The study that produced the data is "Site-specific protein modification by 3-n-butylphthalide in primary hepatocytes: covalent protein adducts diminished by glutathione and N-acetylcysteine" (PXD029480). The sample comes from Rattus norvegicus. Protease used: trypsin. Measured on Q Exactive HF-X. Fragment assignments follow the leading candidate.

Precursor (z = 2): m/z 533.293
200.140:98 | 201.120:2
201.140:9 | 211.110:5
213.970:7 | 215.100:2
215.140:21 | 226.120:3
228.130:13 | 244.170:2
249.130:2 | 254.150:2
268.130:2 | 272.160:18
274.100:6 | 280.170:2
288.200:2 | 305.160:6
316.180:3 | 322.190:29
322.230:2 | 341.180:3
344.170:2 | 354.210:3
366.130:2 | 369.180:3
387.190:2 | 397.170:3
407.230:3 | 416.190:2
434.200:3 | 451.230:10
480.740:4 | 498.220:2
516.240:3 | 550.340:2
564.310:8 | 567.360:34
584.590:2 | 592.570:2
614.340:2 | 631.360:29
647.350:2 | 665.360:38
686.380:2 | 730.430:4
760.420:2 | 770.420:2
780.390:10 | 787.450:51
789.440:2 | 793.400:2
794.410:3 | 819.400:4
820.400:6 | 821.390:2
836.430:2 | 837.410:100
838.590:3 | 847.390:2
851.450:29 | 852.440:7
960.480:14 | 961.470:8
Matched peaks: 288.200: y2 +IR, 631.360: y5 +PVM[Oxidation], 316.180: y5++, 794.410: y6 +Y, 851.450: y7 +G, 215.140: b2 +TI, 272.160: b3 +G, 567.360: y5-CH4SO, 614.340: y5-NH3, 787.450: y7-CH4SO, 254.150: b3-H2O, 244.170: a3
Likeliest peptide: TIGYPVM[Oxidation]IR
Confidence: 0.90
Lower-ranked matches: TIGYP[Oxidation]VMIR, 0.05
Chemical formula: C48H80N12O13S; Monoisotopic mass: 1064.5689 Da; Backbone bonds with an ion: 4 of 8; Protein: Carbamoyl-phosphate synthase [ammonia], mitochondrial (Cps1, P07756); Taxon: Rattus norvegicus; Neutral mass: 1064.571 Da; Peptide ends: one end was not made by the enzyme; Order not shown by the fragments: T1-I2, P5-M7, I8-R9